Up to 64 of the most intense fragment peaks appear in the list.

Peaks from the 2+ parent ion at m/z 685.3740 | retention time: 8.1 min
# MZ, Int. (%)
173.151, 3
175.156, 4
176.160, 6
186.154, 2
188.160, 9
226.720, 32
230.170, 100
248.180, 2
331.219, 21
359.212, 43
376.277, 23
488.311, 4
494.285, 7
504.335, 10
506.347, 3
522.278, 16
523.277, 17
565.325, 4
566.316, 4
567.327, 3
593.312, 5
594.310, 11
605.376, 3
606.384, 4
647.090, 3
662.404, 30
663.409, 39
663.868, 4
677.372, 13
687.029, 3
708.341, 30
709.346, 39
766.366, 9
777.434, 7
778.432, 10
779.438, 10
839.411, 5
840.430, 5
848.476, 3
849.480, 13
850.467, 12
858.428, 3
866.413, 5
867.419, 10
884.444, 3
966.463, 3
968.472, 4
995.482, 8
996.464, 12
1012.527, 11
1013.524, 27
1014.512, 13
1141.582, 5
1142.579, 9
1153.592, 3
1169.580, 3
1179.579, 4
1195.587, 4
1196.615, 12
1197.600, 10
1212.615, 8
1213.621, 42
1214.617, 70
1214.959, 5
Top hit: (tmt)-EYADGTQK(tmt)
Reliability: fairly high
Modified residues: a TMT 6/10/11-plex tag on the N-terminus and a TMT 6/10/11-plex tag on K8 | Formula: C54[13C]8H98N12[15N]2O20 | Theoretical neutral mass: 1368.7291 Da | Mass error: +3.2 ppm | Backbone bonds with an ion: 7 of 7 | Neutral mass: 1368.733 Da | Order not fixed by the main ion series: none
Peak annotations: 376.277 [y1], 504.335 [y2], 605.376 [y3], 662.404 [y4], 777.434 [y5], 848.476 [y6], 359.212 [b1], 522.278 [b2], 593.312 [b3], 708.341 [b4], 866.413 [b6], 331.219 [a1], 494.285 [a2], 565.325 [a3], 230.170 [intact tag]

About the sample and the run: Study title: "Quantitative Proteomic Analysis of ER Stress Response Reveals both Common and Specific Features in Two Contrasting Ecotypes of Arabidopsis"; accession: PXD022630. The analysed material came from Arabidopsis thaliana. Experimental condition: material: whole seedlings. Digestion: trypsin. How were the spectra acquired? On Q Exactive, using HCD.